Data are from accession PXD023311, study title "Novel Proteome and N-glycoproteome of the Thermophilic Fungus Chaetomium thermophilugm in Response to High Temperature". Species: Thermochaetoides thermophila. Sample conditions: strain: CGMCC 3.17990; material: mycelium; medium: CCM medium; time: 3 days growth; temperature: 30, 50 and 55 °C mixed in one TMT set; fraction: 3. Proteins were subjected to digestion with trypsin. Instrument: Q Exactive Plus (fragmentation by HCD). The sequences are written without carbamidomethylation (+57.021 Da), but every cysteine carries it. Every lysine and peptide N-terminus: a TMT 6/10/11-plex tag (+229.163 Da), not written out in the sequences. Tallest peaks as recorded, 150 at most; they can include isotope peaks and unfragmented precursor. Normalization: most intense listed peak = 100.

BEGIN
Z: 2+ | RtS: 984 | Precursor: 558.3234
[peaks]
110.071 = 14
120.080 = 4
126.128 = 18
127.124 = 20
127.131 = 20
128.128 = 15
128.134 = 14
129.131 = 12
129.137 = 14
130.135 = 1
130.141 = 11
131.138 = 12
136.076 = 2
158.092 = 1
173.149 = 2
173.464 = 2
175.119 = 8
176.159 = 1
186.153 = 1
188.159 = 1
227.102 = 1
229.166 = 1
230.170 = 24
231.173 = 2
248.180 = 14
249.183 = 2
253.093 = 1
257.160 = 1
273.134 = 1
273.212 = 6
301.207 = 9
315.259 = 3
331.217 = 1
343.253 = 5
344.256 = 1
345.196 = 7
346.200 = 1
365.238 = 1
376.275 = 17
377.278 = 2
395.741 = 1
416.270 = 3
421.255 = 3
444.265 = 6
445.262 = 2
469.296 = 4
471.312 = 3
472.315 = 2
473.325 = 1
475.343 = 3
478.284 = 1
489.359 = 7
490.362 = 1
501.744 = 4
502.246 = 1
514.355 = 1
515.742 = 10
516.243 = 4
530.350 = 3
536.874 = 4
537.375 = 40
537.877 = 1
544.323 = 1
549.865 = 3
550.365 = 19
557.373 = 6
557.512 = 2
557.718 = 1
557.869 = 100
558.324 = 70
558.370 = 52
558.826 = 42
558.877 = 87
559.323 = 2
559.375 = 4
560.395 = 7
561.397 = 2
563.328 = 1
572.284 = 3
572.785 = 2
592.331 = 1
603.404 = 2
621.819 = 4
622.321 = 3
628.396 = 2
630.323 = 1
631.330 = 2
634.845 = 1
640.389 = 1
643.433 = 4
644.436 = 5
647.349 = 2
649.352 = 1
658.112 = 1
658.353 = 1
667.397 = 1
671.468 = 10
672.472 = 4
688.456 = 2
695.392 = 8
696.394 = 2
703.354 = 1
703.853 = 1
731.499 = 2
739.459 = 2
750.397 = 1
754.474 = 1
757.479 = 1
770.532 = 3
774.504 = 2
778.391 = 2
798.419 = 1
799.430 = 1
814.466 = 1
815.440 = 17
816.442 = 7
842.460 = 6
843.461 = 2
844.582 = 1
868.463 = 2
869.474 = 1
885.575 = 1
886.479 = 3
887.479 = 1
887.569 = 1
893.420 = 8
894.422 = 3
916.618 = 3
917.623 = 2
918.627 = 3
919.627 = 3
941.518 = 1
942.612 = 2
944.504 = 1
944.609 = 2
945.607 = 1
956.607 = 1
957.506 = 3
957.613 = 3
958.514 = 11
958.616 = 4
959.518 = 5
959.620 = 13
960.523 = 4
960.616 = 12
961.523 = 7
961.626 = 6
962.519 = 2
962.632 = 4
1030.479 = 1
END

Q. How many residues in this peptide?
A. Residue count: 8.

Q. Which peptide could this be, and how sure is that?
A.
  APAPEFVR (prob. 0.98)

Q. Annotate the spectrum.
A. 175.12 (y1); 421.26 (y3); 647.35 (y5); 815.44 (y7); 301.21 (b1); 469.30 (b3); 695.39 (b5); 842.46 (b6); 158.09 (y1-NH3); 257.16 (y2-NH3); 630.32 (y5-NH3); 798.42 (y7-NH3); 273.21 (a1); 667.40 (a5); 814.47 (a6); 558.32 (p++); 120.08 (imm F); 230.17 (tag ion); 126.13 (reporter ion); 127.12 (reporter ion); 127.13 (reporter ion); 128.13 (reporter ion); 128.13 (reporter ion); 129.13 (reporter ion); 129.14 (reporter ion); 130.14 (reporter ion); 130.14 (reporter ion); 131.14 (reporter ion); 231.17 (tag ion M+1); 558.83 (p++ M+1); 559.32 (p++ M+2); 696.39 (b5 M+1); 816.44 (y7 M+1); 843.46 (b6 M+1)

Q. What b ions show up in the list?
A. b1, b3, b5 and b6.

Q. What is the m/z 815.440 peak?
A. You are looking at y7 at m/z 815.440, which corresponds to the last 7 residues (PAPEFVR), charge 1+.

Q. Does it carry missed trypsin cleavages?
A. No, none.

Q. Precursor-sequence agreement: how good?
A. That is an error of -1.4 ppm, since the calculated m/z is 558.3242.